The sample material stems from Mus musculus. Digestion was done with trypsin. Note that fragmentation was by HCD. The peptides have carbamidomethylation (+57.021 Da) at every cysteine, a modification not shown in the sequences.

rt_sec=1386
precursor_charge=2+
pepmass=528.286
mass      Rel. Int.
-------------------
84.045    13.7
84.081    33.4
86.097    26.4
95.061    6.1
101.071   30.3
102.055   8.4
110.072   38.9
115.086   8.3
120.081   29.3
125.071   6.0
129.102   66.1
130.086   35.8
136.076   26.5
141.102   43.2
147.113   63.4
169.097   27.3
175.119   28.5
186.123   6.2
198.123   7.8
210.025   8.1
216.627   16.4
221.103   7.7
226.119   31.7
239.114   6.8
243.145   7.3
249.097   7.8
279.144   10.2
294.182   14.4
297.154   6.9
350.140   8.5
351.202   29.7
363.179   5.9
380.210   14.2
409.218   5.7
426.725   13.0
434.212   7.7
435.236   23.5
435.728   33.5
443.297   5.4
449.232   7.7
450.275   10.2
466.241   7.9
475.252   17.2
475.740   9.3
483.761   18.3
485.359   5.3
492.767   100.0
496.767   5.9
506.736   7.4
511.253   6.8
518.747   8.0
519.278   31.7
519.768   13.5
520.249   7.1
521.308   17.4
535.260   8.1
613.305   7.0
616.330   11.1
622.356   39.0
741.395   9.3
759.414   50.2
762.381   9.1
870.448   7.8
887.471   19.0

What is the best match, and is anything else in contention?
APQHTAVGFK, confident

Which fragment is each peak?
- y1 +K, 147.113
- y2 +F, 294.182
- y3 +G, 351.202
- y4 +V, 450.275
- y5 +A, 521.308
- y6 +T, 622.356
- y7 +H, 759.414
- y7++, 380.210
- y8 +Q, 887.471
- y9++ +P, 492.767
- b2 +AP, 169.097
- b3 +Q, 297.154
- b4 +H, 434.212
- b5 +T, 535.260
- b8 +AVG, 762.381
- y1-H2O, 129.102
- y1-NH3, 130.086
- y7-H2O, 741.395
- y8-NH3, 870.448
- y8-H2O++, 435.236
- y8-NH3++, 435.728
- y9-H2O++, 483.761
- b3-H2O, 279.144
- a2, 141.102
- parent-H2O++, 519.278
- parent-NH3++, 519.768
- PQ-CO internal, 198.123
- HT-H2O internal, 221.103
- PQ internal, 226.119
- HT internal, 239.114
- PQH internal, 363.179
- HTAV internal, 409.218
- Q-NH3 immonium, 84.045
- K-NH3 immonium, 84.081
- Q immonium, 101.071
- H immonium, 110.072
- F immonium, 120.081

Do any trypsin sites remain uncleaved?
None present.

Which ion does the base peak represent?
For m/z 492.767, the assignment is y9++: the last 9 residues (PQHTAVGFK), charge 2+.